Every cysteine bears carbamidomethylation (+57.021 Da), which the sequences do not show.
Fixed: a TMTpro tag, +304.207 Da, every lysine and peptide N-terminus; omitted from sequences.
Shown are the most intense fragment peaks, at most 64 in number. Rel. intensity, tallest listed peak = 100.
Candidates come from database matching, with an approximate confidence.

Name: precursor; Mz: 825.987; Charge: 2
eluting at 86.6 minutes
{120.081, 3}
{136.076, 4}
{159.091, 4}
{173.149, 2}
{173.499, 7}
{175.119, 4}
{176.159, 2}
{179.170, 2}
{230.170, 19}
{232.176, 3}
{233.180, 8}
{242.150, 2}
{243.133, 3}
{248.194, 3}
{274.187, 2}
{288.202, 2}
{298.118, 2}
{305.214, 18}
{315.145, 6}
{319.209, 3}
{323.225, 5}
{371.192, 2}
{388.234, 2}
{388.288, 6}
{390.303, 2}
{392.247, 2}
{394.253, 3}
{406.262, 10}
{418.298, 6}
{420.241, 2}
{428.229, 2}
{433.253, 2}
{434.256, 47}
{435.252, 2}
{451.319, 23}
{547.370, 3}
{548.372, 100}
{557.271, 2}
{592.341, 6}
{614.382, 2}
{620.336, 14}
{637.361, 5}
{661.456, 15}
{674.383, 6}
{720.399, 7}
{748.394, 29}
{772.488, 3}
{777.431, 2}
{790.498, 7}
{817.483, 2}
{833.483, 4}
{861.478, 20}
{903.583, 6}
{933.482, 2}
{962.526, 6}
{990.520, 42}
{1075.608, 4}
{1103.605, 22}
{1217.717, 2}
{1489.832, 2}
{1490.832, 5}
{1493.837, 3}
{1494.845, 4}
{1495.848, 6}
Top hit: EWQLELPK
Confidence in the match: near certain, 99%
Lower-ranked matches: none
PTMs: only the fixed ones
Theoretical neutral mass: 1649.9638 Da
Intensity explained: 75%
Backbone bonds with an ion: 7 of 7
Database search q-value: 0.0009
Protein match: Transient receptor potential cation channel subfamily M member 3 (Trpm3, A0A8I6ALW5)
Position in protein: 174-181
Taxon: Rattus norvegicus
Neutral mass: 1649.959 Da
Residues the ladder does not order: none
Marked peaks: 159.09 = imm(W), 242.15 = internal-QL, 243.13 = internal-LE, 305.21 = whole tag, 315.15 = internal-WQ, 371.19 = internal-QLE, 406.26 = a1, 428.23 = internal-WQL, 434.26 = b1, 451.32 = y1, 548.37 = y2, 557.27 = internal-WQLE, 592.34 = a2, 620.34 = b2, 661.46 = y3, 720.40 = a3, 748.39 = b3, 772.49 = y4-H2O, 790.50 = y4, 817.48 = precursor-NH3^2+, 833.48 = a4, 861.48 = b4, 903.58 = y5, 962.53 = a5, 990.52 = b5, 1075.61 = a6, 1103.61 = b6, 1217.72 = y7

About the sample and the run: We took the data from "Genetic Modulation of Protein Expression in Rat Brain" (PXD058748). The sample originates from Rattus norvegicus. Conditions of this sample: material: whole brain. Peptides were produced with trypsin as the protease. Instrument: Orbitrap Fusion (fragmentation by HCD).